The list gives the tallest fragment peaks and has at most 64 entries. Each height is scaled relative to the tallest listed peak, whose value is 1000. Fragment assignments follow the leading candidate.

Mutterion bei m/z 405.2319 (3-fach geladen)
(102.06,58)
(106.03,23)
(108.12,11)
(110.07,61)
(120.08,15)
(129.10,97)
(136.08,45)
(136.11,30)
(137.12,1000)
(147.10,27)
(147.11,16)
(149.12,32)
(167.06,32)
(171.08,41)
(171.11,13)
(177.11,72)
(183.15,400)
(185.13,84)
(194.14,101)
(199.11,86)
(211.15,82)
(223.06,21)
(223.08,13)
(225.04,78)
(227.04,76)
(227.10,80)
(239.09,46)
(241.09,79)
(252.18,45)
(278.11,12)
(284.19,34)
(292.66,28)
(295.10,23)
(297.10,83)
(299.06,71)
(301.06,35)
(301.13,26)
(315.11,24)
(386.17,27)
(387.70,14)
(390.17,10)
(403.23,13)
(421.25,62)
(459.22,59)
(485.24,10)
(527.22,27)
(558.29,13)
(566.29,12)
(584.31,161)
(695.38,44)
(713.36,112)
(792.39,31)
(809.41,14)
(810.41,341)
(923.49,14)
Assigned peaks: 185.13 = y1; 284.19 = y2; 421.25 = y3; 584.31 = y4; 292.66 = y4^2; 713.36 = y5; 810.41 = y6; 923.49 = y7; 194.14 = b2; 177.11 = b2-NH3; 390.17 = int PEY; 527.22 = int PEYH; 102.06 = E immonium; 110.07 = H immonium; 136.08 = Y immonium
Call: GK(+8)PLPEYHVR(+10)
Assignment confidence: near certain
Other possibilities: none close
Molecular formula: C43[13C]12H86N10[15N]6O14
Explained intensity: 30%
Observed mass: 1212.674 Da

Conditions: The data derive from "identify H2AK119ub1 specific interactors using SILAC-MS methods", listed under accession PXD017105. Source species: Homo sapiens. Protease: trypsin. For these measurements the instrument was Q Exactive and fragmentation was done by HCD.